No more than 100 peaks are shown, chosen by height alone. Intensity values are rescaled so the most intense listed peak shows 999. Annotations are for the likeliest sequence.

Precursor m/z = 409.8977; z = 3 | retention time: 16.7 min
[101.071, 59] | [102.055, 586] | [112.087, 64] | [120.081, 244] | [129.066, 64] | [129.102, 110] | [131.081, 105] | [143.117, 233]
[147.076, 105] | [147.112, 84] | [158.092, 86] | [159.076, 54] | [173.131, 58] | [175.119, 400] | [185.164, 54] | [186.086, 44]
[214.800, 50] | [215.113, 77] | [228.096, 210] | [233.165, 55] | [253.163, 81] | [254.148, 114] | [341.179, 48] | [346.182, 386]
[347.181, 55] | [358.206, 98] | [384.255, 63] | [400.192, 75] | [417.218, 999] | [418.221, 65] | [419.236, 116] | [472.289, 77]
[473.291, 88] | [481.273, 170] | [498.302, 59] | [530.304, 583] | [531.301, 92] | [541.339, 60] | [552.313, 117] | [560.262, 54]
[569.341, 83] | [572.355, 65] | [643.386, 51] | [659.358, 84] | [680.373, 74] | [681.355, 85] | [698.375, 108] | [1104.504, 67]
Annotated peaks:
m/z 175.119: y1+ +R
m/z 346.182: y3+ +NG
m/z 417.218: y4+ +A
m/z 530.304: y5+ +I
m/z 384.255: b3+ +QK[+14.0157]L
m/z 498.302: b4+ +N
m/z 569.341: b5+ +A
m/z 698.375: b6+ +E
m/z 158.092: y1-NH3+
m/z 215.113: y2-NH3+
m/z 400.192: y4-NH3+
m/z 253.163: b2-H2O+
m/z 254.148: b2-NH3+
m/z 481.273: b4-NH3+
m/z 552.313: b5-NH3+
m/z 680.373: b6-H2O+
m/z 681.355: b6-NH3+
m/z 341.179: b6-NH3++
m/z 101.071: a1+
m/z 186.086: internal NA
m/z 102.055: immonium E
m/z 112.087: immonium R-NH3
m/z 418.221: y4+ iso1
Sequence: QK[+14.0157]LNAEIANGR
Reliability: weak, 45%
Could also be: QK[+14.0157]LNAELANGR, weak, 45%
Neutral mass: 1226.671 Da

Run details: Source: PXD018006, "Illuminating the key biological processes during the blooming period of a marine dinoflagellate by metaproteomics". Species sampled: Prorocentrum donghaiense. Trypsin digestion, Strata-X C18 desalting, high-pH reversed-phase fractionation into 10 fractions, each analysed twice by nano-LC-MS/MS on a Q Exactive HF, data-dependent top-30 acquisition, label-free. Sample conditions: material: cells (field phytoplankton); setting: coastal sea, dinoflagellate bloom area; extract: tryptic peptides, high-pH reversed-phase fraction. The protease used was trypsin. For these measurements the instrument was Q Exactive HF and fragmentation was done by HCD.